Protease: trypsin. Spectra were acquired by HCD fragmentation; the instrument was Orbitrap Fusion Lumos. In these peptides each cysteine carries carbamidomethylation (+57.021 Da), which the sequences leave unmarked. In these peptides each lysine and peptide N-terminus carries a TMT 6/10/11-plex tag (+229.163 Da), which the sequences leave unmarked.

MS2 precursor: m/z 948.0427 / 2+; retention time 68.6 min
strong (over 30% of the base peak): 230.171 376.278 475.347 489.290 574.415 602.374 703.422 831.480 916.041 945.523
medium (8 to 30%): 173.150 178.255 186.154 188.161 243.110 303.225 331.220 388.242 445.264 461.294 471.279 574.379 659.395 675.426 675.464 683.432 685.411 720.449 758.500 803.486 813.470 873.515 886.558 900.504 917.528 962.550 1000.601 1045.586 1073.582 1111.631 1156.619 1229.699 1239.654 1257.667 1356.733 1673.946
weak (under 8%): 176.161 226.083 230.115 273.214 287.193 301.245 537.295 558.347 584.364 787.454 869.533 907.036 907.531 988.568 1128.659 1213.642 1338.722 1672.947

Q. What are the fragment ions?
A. whole tag 230.171 | y1+ 376.278 | b3+ 489.290 | b4+ 602.374 | y2+ 475.347 | y3+ 574.415 | b6+ 831.480 | b5+ 703.422 | prec-CH4SO++ 916.041 | b7+ 945.523 | b8+ 1073.582 | a4+ 574.379 | y5-CH4SO+ 758.500 | y4+ 675.464 | a8+ 1045.586 | a3+ 461.294 | b1+ 331.220 | b10-CH4SO+ 1257.667 | b2+ 388.242 | a1+ 303.225 | b9-CH4SO+ 1156.619 | a7+ 917.528 | y7-CH4SO+ 1000.601 | a6+ 803.486 | b5-H2O+ 685.411 | b3-H2O+ 471.279 | b11-CH4SO+ 1356.733 | y6-CH4SO+ 886.558 | b6-H2O+ 813.470 | a5+ 675.426 | int QN 243.110 | b4-H2O+ 584.364 | y8-CH4SO+ 1128.659 | int TQ 230.115

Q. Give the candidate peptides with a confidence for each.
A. TGTLTQNQM(ox)TVVK
Est. probability: 0.99
Runners-up: -

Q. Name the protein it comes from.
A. P-type Ca(2+) transporter (Dhaf_2380, B8FTH5), residues 328 to 340.

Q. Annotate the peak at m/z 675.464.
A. m/z 675.464 is labelled y4+, which refers to the last 4 residues (TVVK), charge 1+.

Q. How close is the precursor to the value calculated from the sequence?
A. Theoretical m/z 948.0372; mass error +5.8 ppm.

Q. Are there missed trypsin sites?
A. There are none.